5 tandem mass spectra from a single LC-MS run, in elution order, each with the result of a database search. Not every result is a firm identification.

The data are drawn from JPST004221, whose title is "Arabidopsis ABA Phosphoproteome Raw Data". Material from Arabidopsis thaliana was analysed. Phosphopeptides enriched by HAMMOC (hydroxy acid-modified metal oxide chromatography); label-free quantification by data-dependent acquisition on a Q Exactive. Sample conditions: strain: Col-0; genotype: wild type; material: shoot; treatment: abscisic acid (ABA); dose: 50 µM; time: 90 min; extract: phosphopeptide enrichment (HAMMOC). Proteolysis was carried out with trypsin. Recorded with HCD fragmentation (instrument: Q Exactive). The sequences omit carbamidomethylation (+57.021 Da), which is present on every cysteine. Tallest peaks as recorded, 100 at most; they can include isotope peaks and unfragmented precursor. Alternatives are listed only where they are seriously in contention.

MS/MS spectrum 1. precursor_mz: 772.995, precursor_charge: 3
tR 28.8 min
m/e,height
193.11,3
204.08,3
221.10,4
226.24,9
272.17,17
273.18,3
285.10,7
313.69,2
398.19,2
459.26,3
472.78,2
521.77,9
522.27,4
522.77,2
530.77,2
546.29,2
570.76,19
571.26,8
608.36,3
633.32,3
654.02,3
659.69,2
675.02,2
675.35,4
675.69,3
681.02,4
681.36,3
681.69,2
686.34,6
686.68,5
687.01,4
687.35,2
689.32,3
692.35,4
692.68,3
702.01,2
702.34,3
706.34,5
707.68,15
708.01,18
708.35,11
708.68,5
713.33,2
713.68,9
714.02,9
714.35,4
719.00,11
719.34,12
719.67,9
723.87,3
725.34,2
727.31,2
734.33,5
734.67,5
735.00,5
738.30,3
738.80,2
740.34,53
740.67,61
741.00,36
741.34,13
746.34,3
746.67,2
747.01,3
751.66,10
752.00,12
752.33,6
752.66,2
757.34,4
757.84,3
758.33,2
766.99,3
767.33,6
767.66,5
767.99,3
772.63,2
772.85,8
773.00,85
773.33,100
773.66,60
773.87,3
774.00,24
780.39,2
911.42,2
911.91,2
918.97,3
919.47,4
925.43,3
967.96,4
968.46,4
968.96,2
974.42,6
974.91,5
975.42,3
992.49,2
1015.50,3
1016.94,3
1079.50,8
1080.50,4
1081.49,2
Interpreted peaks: 272.17 = y2 +PR, 706.34 = y5 +PRT(+79.97), 570.76 = y8++ +PRT(+79.97), 738.30 = y11++ +PGT(+79.97), 1016.94 = y16++, 727.31 = y17+++ +M(+15.99), 285.10 = b2 +HM(+15.99), 398.19 = b3 +L, 608.36 = y5-H3PO4, 689.32 = y5-NH3, 521.77 = y8-H3PO4++, 911.42 = y15-H3PO4++, 967.96 = y16-H3PO4++, 221.10 = b2-CH4SO, 1079.50 = b10-H3PO4, 757.34 = b13-H3PO4++, 974.42 = b16-H3PO4++, 740.34 = precursor-H3PO4+++, 751.66 = precursor-CH4SO+++, 766.99 = precursor-H2O+++, 767.33 = precursor-NH3+++, 773.00 = precursor+++, 273.18 = y2 M+1, 522.27 = y8-H3PO4++ M+1, 522.77 = y8-H3PO4++ M+2, 571.26 = y8++ M+1, 738.80 = y11++ M+1, 740.67 = precursor-H3PO4+++ M+1, 741.00 = precursor-H3PO4+++ M+2, 741.34 = precursor-H3PO4+++ M+3, 752.00 = precursor-CH4SO+++ M+1, 752.33 = precursor-CH4SO+++ M+2, 752.66 = precursor-CH4SO+++ M+3, 757.84 = b13-H3PO4++ M+1, 767.66 = precursor-NH3+++ M+1, 767.99 = precursor-NH3+++ M+2, 773.33 = precursor+++ M+1, 773.66 = precursor+++ M+2, 774.00 = precursor+++ M+3, 911.91 = y15-H3PO4++ M+1, 968.46 = y16-H3PO4++ M+1, 968.96 = y16-H3PO4++ M+2, 974.91 = b16-H3PO4++ M+1, 975.42 = b16-H3PO4++ M+2, 1080.50 = b10-H3PO4 M+1, 1081.49 = b10-H3PO4 M+2
Best match: HM(+15.99)LSQQTPGT(+79.97)PRT(+79.97)PRT(+79.97)PR
Conf.: very strong, 98%
Molecular formula: C86H148N31O36P3S
Explained intensity: 72%
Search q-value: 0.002
Precursor neutral mass: 2315.963 Da

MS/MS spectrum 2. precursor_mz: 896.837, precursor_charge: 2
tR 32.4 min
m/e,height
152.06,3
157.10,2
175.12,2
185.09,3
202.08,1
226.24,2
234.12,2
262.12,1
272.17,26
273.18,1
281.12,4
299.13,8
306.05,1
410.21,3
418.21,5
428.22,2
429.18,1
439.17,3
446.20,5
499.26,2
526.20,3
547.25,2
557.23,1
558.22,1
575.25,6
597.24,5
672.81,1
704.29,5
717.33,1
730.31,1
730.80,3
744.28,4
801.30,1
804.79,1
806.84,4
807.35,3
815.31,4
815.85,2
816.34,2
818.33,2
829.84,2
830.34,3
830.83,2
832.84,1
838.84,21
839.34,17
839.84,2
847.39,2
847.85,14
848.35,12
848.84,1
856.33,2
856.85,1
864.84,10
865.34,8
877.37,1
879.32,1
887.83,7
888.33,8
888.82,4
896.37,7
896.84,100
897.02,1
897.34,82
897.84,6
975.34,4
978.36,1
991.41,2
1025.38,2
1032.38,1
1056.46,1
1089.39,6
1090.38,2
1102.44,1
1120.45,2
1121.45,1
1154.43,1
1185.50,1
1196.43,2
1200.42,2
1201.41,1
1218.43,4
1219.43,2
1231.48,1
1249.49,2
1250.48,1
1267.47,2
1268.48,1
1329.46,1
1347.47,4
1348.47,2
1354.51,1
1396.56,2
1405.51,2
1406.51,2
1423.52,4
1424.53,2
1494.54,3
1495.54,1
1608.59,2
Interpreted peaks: 175.12 = y1 +R, 272.17 = y2 +P, 439.17 = y3 +S(+79.97), 526.20 = y4 +S, 597.24 = y5 +A, 744.28 = y6 +M(+15.99), 815.31 = y7 +A, 975.34 = y8 +C, 1089.39 = y9 +N, 1218.43 = y10 +E, 1347.47 = y11 +E, 1494.54 = y12 +F, 1608.59 = y13 +N, 804.79 = y13++, 185.09 = b2 +PS, 299.13 = b3 +N, 446.20 = b4 +F, 575.25 = b5 +E, 704.29 = b6 +E, 818.33 = b7 +N, 978.36 = b8 +C, 1196.43 = b10 +AM(+15.99), 1267.47 = b11 +A, 1354.51 = b12 +S, 428.22 = y4-H3PO4, 499.26 = y5-H3PO4, 717.33 = y7-H3PO4, 877.37 = y8-H3PO4, 991.41 = y9-H3PO4, 1025.38 = y9-CH4SO, 1120.45 = y10-H3PO4, 1154.43 = y10-CH4SO, 1200.42 = y10-H2O, 1249.49 = y11-H3PO4, 1329.46 = y11-H2O, 1396.56 = y12-H3PO4, 281.12 = b3-H2O, 429.18 = b4-NH3, 557.23 = b5-H2O, 558.22 = b5-NH3, 801.30 = b7-NH3, 1032.38 = b9-NH3, 1423.52 = b13-H3PO4, 157.10 = a2, 418.21 = a4, 547.25 = a5, 847.85 = precursor-H3PO4++, 864.84 = precursor-CH4SO++, 887.83 = precursor-H2O++, 896.84 = precursor++, 202.08 = internal SN, 234.12 = internal NF-CO, 262.12 = internal NF, 273.18 = y2 M+1, 848.35 = precursor-H3PO4++ M+1, 848.84 = precursor-H3PO4++ M+2, 865.34 = precursor-CH4SO++ M+1, 888.33 = precursor-H2O++ M+1, 888.82 = precursor-H2O++ M+2, 897.34 = precursor++ M+1, 897.84 = precursor++ M+2, 1090.38 = y9 M+1, 1121.45 = y10-H3PO4 M+1, 1201.41 = y10-H2O M+1, 1219.43 = y10 M+1, 1268.48 = b11 M+1, 1348.47 = y11 M+1, 1424.53 = b13-H3PO4 M+1, 1495.54 = y12 M+1
Best match: PSNFEENCAM(+15.99)ASS(+79.97)PR
Conf.: very strong, 99%
Molecular formula: C68H106N21O30PS2
Explained intensity: 81%
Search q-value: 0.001
Precursor neutral mass: 1791.659 Da

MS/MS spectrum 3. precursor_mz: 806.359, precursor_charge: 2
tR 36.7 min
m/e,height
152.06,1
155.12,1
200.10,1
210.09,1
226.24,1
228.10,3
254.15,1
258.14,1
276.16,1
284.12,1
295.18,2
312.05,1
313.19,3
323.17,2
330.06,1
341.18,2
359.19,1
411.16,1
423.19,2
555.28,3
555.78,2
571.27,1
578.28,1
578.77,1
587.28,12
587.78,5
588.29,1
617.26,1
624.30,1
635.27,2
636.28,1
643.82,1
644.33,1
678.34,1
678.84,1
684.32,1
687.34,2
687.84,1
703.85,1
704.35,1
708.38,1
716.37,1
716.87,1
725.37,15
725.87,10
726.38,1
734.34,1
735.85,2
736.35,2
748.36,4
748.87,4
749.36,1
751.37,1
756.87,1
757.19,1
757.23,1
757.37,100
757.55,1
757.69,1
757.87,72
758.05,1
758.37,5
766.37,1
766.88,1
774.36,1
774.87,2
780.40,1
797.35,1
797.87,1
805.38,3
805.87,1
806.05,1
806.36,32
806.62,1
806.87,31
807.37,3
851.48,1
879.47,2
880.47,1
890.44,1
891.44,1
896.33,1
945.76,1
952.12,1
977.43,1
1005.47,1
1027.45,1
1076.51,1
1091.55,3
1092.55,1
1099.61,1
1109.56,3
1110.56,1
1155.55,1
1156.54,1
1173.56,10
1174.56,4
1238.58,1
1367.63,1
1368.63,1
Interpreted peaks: 276.16 = y2 +EK, 423.19 = y3 +M(+15.99), 635.27 = y5 +PD, 734.34 = y6 +V, 890.44 = y7 +R, 1005.47 = y8 +D, 1076.51 = y9 +A, 1173.56 = y10 +P, 587.28 = y10++, 643.82 = y11++ +I, 687.34 = y12++ +S, 258.14 = y2-H2O, 359.19 = y3-CH4SO, 571.27 = y5-CH4SO, 617.26 = y5-H2O, 1109.56 = y10-CH4SO, 1155.55 = y10-H2O, 555.28 = y10-CH4SO++, 578.28 = y10-H2O++, 678.34 = y12-H2O++, 228.10 = b3-H3PO4, 341.18 = b4-H3PO4, 624.30 = b7-H3PO4, 780.40 = b8-H3PO4, 879.47 = b9-H3PO4, 1091.55 = b11-H3PO4, 1238.58 = b12-H3PO4, 1367.63 = b13-H3PO4, 684.32 = b13-H3PO4++, 757.37 = precursor-H3PO4++, 774.36 = precursor-CH4SO++, 797.35 = precursor-H2O++, 284.12 = internal PAD, 555.78 = y10-CH4SO++ M+1, 587.78 = y10++ M+1, 588.29 = y10++ M+2, 636.28 = y5 M+1, 644.33 = y11++ M+1, 678.84 = y12-H2O++ M+1, 687.84 = y12++ M+1, 757.87 = precursor-H3PO4++ M+1, 758.37 = precursor-H3PO4++ M+2, 880.47 = b9-H3PO4 M+1, 891.44 = y7 M+1, 1092.55 = b11-H3PO4 M+1, 1110.56 = y10-CH4SO M+1, 1156.54 = y10-H2O M+1, 1174.56 = y10 M+1, 1368.63 = b13-H3PO4 M+1
Best match: AS(+79.97)SIPADRVPDM(+15.99)EK
Conf.: moderate, 80%
Other contenders: ASS(+79.97)IPADRVPDM(+15.99)EK (very weak, 10%)
Precursor neutral mass: 1610.703 Da

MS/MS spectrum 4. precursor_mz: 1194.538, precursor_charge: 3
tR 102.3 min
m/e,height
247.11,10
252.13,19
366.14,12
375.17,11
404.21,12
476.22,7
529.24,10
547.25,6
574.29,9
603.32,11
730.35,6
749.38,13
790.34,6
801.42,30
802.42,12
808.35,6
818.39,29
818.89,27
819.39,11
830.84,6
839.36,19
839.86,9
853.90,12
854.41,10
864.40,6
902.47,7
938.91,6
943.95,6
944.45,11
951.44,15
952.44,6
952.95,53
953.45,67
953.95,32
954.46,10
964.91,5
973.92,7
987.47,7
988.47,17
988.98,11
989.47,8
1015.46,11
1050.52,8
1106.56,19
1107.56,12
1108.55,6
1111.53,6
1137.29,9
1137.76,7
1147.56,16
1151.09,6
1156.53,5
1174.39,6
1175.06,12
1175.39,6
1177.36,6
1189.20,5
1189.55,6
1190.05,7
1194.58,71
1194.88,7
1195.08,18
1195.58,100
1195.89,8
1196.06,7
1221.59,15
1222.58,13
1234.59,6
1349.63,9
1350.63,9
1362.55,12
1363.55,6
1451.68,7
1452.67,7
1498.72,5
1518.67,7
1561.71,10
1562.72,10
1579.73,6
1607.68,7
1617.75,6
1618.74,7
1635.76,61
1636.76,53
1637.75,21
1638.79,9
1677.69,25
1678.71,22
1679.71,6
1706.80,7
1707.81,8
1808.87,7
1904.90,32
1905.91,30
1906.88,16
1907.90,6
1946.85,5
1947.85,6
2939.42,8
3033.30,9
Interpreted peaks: 603.32 = y5, 801.42 = y7 +PT, 902.47 = y8 +T, 1106.56 = y10 +GF, 1221.59 = y11 +N(+0.98), 1350.63 = y12 +E, 1451.68 = y13 +T, 1635.76 = y15 +PS, 818.39 = y15++, 1706.80 = y16 +A, 853.90 = y16++, 1904.90 = y18 +PT, 952.95 = y18++, 988.47 = y19++ +A, 247.11 = b2 +M(+15.99)V, 375.17 = b3 +Q, 476.22 = b4 +T, 547.25 = b5 +A, 1362.55 = b12, 1677.69 = b15 +PFA, 839.36 = b15++, 1946.85 = b18 +PTA, 973.92 = b18++, 1617.75 = y15-H2O, 1618.74 = y15-NH3, 943.95 = y18-H2O++, 944.45 = y18-NH3++, 529.24 = b5-H2O, 1579.73 = b15-H3PO4, 830.84 = b15-NH3++, 964.91 = b18-H2O++, 1189.55 = b23-H3PO4++, 802.42 = y7 M+1, 818.89 = y15++ M+1, 819.39 = y15++ M+2, 839.86 = b15++ M+1, 854.41 = y16++ M+1, 953.45 = y18++ M+1, 953.95 = y18++ M+2, 954.46 = y18++ M+3, 988.98 = y19++ M+1, 989.47 = y19++ M+2, 1107.56 = y10 M+1, 1190.05 = b23-H3PO4++ M+1, 1363.55 = b12 M+1, 1636.76 = y15 M+1, 1637.75 = y15 M+2, 1678.71 = b15 M+1, 1679.71 = b15 M+2, 1707.81 = y16 M+1, 1905.91 = y18 M+1, 1947.85 = b18 M+1
Best match: M(+15.99)VQTAS(+79.97)SFKGDNPFAPTAPSTEN(+0.98)GFTPTPDMLK
Conf.: strong, 90%
Molecular formula: C153H234N37O56PS2
Explained intensity: 60%
Precursor neutral mass: 3580.592 Da

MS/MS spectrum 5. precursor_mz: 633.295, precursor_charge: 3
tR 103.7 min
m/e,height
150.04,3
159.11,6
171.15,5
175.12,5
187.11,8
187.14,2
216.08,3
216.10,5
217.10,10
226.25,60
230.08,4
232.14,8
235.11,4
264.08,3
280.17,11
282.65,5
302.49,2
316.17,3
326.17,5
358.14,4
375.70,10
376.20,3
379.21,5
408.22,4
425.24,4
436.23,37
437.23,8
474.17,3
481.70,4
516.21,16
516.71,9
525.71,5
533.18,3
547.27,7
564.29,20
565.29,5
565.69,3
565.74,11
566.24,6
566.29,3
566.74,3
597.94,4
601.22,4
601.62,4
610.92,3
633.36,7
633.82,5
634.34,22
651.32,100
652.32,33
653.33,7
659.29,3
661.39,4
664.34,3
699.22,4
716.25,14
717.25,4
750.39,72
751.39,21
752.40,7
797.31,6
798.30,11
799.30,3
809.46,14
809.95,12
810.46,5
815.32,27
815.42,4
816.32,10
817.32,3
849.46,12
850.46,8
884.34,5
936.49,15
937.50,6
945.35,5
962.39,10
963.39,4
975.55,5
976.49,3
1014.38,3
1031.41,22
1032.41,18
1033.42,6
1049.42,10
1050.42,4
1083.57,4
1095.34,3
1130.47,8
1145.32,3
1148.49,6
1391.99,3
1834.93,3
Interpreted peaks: 175.12 = y1 +R, 232.14 = y2 +G, 379.21 = y3 +F, 436.23 = y4 +G, 564.29 = y5 +Q, 282.65 = y5++, 651.32 = y6 +S, 326.17 = y6++, 750.39 = y7 +V, 375.70 = y7++, 849.46 = y8 +V, 425.24 = y8++, 936.49 = y9 +S, 1083.57 = y10 +F, 230.08 = b2 +N(+0.98)N, 358.14 = b3 +Q, 601.22 = b5 +QD, 716.25 = b6 +D, 815.32 = b7 +V, 962.39 = b8 +F, 1049.42 = b9 +S, 1148.49 = b10 +V, 547.27 = y5-NH3, 699.22 = b6-NH3, 797.31 = b7-H2O, 798.30 = b7-NH3, 945.35 = b8-NH3, 1031.41 = b9-H2O, 1130.47 = b10-H2O, 159.11 = internal SV-CO, 187.11 = internal SV, 216.10 = internal SQ, 217.10 = internal FS-H2O, 235.11 = internal FS, 376.20 = y7++ M+1, 437.23 = y4 M+1, 565.29 = y5 M+1, 652.32 = y6 M+1, 653.33 = y6 M+2, 717.25 = b6 M+1, 751.39 = y7 M+1, 752.40 = y7 M+2, 799.30 = b7-NH3 M+1, 816.32 = b7 M+1, 817.32 = b7 M+2, 850.46 = y8 M+1, 937.50 = y9 M+1, 963.39 = b8 M+1, 1032.41 = b9-H2O M+1, 1033.42 = b9-H2O M+2, 1050.42 = b9 M+1
Best match: N(+0.98)NQQDDVFSVVSQGFGR
Conf.: moderate, 80%
Other contenders: NN(+0.98)QQDDVFSVVSQGFGR (very weak, 20%)
Precursor neutral mass: 1896.863 Da